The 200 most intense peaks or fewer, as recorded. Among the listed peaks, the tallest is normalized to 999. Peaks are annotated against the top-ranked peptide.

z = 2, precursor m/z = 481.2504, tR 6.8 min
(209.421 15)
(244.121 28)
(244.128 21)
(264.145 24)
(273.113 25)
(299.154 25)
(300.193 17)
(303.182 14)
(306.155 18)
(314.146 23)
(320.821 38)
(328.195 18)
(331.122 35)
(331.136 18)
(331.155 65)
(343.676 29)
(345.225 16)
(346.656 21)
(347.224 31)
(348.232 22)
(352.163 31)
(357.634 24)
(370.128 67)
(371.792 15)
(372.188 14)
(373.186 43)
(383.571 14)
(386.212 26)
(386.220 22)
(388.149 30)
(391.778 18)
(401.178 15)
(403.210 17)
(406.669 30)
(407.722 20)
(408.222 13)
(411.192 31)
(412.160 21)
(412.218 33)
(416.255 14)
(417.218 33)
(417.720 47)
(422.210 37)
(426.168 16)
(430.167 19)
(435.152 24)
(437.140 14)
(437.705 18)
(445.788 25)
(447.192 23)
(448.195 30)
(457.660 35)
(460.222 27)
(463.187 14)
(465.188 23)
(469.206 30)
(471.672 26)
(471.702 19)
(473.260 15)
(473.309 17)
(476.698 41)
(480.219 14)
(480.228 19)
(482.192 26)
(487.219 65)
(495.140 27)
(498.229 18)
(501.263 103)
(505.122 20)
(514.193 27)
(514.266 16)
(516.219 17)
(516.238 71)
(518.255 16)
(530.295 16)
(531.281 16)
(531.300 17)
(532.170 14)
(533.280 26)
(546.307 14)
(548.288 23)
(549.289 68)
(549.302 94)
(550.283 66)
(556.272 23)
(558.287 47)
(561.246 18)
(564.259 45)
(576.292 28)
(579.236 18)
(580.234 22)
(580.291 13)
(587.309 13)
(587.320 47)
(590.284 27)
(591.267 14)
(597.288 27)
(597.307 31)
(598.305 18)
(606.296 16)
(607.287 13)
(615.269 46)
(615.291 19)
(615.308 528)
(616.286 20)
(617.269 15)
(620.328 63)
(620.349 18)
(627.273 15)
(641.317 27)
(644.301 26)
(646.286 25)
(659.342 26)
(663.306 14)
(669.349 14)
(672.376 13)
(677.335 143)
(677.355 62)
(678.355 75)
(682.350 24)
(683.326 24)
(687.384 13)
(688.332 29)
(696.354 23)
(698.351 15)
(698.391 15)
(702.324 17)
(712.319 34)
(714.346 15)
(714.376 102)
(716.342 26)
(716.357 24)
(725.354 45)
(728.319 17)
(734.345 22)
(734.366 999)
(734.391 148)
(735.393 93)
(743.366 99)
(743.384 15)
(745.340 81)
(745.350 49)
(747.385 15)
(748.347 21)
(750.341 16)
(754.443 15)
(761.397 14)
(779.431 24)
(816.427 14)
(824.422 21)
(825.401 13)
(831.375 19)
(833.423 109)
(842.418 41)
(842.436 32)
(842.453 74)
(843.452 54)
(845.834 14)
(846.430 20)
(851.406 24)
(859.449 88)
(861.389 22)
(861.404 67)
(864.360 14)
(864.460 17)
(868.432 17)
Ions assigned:
y3+	347.22
y5+	549.29
y6+	620.33
y7+	677.36
y8+	734.37
y9+	833.42
y9++	417.22
b8+	615.27
b9+	743.37
b9++	372.19
b10+	842.44
y5-H2O+	531.28
y7-H2O+	659.34
y8-H2O+	716.36
b9-H2O+	725.35
b10-H2O+	824.42
b10-NH3+	825.40
int(GASD)	331.12
Call: GAVGGASDKVT (99%)
Monoisotopic mass: 960.4876 Da
Error: -1.4 ppm
Cleavages seen: 8 of 10

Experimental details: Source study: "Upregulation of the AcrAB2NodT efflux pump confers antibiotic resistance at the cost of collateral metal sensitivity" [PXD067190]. The biological material was derived from Caulobacter vibrioides. The study asks what physiological cost comes from constitutive upregulation of the AcrAB2NodT efflux pump in a Caulobacter vibrioides tipR deletion mutant, which is sensitive to copper and other transition metals. Whole-cell proteomes of exponential-phase cultures, treated with copper for one hour, were analysed by LC-MS/MS. The enzyme used for digestion was trypsin. Mass spectrometer: timsTOF Pro.